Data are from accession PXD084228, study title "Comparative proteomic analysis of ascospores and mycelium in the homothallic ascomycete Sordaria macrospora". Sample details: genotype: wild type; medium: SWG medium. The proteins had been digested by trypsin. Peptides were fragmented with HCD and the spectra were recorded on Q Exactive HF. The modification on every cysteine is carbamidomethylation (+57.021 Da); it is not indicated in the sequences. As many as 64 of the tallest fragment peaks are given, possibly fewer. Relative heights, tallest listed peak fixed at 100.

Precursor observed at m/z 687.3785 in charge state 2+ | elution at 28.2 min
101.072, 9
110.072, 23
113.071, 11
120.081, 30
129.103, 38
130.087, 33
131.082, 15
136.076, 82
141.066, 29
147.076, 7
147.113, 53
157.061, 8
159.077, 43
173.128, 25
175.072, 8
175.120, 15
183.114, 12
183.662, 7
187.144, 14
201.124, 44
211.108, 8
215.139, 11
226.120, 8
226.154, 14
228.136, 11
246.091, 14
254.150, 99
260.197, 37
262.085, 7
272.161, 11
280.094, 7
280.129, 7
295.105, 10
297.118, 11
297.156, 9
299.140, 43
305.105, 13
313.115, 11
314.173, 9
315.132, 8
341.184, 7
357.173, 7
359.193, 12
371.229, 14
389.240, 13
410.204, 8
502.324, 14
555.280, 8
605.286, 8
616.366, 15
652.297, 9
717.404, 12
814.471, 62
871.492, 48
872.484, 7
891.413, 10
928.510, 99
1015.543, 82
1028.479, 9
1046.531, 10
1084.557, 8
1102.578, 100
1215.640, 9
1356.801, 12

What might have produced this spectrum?
  GTLSSGGPTNLEIK (90%)

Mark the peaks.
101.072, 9 unknown
110.072, 23 unknown
113.071, 11 unknown
120.081, 30 unknown
129.103, 38 y(1)-H2O
130.087, 33 y(1)-NH3
131.082, 15 a(2)
136.076, 82 unknown
141.066, 29 b(2)-H2O
147.076, 7 int SS-CO
147.113, 53 y(1)
157.061, 8 int SS-H2O
159.077, 43 b(2)
173.128, 25 int LS-CO
175.072, 8 int SS
175.120, 15 unknown
183.114, 12 int LS-H2O
183.662, 7 unknown
187.144, 14 int TL-CO
201.124, 44 int LS
211.108, 8 unknown
215.139, 11 int TL
226.120, 8 unknown
226.154, 14 unknown
228.136, 11 int NL
246.091, 14 unknown
254.150, 99 b(3)-H2O
260.197, 37 y(2)
262.085, 7 unknown
272.161, 11 b(3)
280.094, 7 unknown
280.129, 7 unknown
295.105, 10 unknown
297.118, 11 unknown
297.156, 9 unknown
299.140, 43 unknown
305.105, 13 unknown
313.115, 11 unknown
314.173, 9 unknown
315.132, 8 unknown
341.184, 7 b(4)-H2O
357.173, 7 unknown
359.193, 12 b(4)
371.229, 14 y(3)-H2O
389.240, 13 y(3)
410.204, 8 unknown
502.324, 14 y(4)
555.280, 8 int PTNLE
605.286, 8 unknown
616.366, 15 y(5)
652.297, 9 unknown
717.404, 12 unknown
814.471, 62 y(7)
871.492, 48 y(8)
872.484, 7 unknown
891.413, 10 unknown
928.510, 99 y(9)
1015.543, 82 y(10)
1028.479, 9 unknown
1046.531, 10 unknown
1084.557, 8 y(11)-H2O
1102.578, 100 y(11)
1215.640, 9 unknown
1356.801, 12 unknown

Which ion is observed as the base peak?
The signal at m/z 1102.578 corresponds to y(11), namely the last 11 residues (SSGGPTNLEIK), charge 1+.

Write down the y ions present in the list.
y1, y2, y3, y4, y5, y7, y8, y9, y10 and y11.

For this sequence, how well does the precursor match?
Error in ppm: +16.5 (calculated m/z 687.3672).